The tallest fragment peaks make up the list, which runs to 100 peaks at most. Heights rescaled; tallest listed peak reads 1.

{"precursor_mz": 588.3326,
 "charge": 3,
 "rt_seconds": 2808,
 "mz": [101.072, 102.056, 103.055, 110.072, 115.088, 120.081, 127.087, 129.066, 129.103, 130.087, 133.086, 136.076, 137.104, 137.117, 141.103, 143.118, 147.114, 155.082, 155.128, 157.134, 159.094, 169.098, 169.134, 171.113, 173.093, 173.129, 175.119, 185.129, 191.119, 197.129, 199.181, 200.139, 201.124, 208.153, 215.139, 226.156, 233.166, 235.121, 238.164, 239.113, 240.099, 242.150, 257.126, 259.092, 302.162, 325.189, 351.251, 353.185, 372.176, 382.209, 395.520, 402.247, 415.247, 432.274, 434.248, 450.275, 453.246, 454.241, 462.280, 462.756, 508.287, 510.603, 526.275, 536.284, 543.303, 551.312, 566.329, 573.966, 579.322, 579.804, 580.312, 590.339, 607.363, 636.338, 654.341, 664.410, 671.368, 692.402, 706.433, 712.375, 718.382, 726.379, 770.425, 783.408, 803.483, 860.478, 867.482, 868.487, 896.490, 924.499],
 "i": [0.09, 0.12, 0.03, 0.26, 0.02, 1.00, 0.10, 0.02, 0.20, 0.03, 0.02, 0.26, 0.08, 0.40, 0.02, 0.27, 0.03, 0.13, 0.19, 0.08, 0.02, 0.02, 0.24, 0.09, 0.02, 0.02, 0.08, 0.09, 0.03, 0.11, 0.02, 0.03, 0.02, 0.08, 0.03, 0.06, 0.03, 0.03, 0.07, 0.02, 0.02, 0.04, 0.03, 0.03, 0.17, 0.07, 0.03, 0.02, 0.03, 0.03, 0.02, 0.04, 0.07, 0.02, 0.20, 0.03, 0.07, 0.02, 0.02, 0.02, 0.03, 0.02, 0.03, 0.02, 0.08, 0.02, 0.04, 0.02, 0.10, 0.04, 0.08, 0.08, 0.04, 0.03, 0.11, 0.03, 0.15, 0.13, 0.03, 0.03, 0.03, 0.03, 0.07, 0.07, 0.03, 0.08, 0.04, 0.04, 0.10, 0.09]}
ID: IAK[Label:13C(6)15N(2)]EEIFGPVQQIM[Oxidation]K[Label:13C(6)15N(2)] (99%)
Modifications: a heavy SILAC label on K3, oxidation on M14 and a heavy SILAC label on K15; Chemical formula: C67[13C]12H131N15[15N]4O23S; Precursor error: +5.1 ppm; Intensity explained: 56%; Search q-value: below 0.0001; Protein match: Aldehyde dehydrogenase 1A1 (ALDH1A1, P00352); Measured neutral mass: 1761.976 Da; Residues the ladder does not order: I1-A2, K3-E4
Peak annotations:
m/z 101.072: imm. Q
m/z 102.056: imm. E
m/z 120.081: imm. F
m/z 137.117: y_1-18
m/z 155.128: y_1
m/z 157.134: a_2
m/z 185.129: b_2
m/z 238.164: y_2-64
m/z 302.162: y_2
m/z 325.189: int. PVQ
m/z 372.176: int. EEI
m/z 382.209: int. GPVQ
m/z 402.247: y_7-64^2
m/z 415.247: y_3
m/z 432.274: b_4-18
m/z 434.248: y_7^2
m/z 450.275: b_4
m/z 453.246: int. PVQQ
m/z 454.241: y_8-17^2
m/z 462.756: y_8^2
m/z 508.287: int. K[Label:13C(6)15N(2)]EEI
m/z 526.275: y_4-17
m/z 536.284: y_9^2
m/z 543.303: y_4
m/z 566.329: int. PVQQI
m/z 579.322: b_5
m/z 607.363: y_5-64
m/z 654.341: y_5-17
m/z 664.410: a_6
m/z 671.368: y_5
m/z 692.402: b_6
m/z 706.433: y_6-64
m/z 770.425: y_6
m/z 803.483: y_7-64
m/z 867.482: y_7
m/z 868.487: y_7+i
m/z 896.490: b_8
m/z 924.499: y_8

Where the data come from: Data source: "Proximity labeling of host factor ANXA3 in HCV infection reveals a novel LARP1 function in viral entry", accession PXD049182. Sample conditions: organism: Homo sapiens; hepatitis C virus; strain: Huh7.5; material: cell lysate streptavidin pull-down; extract: biotinylated proteins, streptavidin enrichment, in-gel trypsin digest. The protease used was trypsin. Fragmentation was carried out by HCD, with Q Exactive as the instrument.